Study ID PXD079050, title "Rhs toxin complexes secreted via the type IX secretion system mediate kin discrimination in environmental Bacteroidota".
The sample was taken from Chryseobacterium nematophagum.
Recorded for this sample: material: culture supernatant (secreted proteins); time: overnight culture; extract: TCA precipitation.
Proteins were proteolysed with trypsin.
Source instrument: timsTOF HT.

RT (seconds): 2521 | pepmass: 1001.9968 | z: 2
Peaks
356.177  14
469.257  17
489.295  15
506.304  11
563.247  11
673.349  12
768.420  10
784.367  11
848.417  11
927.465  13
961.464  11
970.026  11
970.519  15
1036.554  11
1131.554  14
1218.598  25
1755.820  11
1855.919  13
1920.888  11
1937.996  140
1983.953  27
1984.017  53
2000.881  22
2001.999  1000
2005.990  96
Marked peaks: 489.295: y3 +KWR; 356.177: b3 +AFH; 469.257: b4 +I; 784.367: b7 +DEA
ID: AFHIDEALNGM(ox)AIDKWR 0.90
Mods: oxidation on M11 | Formula: C89H135N25O26S | Theoretical neutral mass: 2001.9731 Da | Precursor error: +3.0 ppm | Intensity explained: 4% | Backbone bonds with an ion: 4 of 16 | Order taken from the database: A1-H3, D5-A7, L8-D14, K15-R17